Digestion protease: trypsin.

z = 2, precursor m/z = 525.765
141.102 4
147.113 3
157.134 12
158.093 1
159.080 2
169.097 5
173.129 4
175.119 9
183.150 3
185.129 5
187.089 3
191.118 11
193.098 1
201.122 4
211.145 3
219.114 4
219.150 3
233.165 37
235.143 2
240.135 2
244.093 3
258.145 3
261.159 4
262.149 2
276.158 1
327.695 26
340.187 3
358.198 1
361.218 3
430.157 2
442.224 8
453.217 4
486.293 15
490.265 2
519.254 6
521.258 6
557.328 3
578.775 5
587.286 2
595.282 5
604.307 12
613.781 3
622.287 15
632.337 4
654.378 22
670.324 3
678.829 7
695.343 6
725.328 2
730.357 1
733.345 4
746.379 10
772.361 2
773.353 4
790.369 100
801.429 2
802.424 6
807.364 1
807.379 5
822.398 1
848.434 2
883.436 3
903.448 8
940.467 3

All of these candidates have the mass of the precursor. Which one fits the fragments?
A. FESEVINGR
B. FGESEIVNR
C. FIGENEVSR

Answer: C

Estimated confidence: almost certain
Peaks accounted for:
158.093	y_1-17
175.119	y_1
233.165	a_2
244.093	int EN
261.159	b_2
262.149	y_2
361.218	y_3
430.157	int GENE
490.265	y_4
587.286	y_5-17
604.307	y_5
733.345	y_6
772.361	b_7-17
773.353	y_7-17
790.369	y_7
903.448	y_8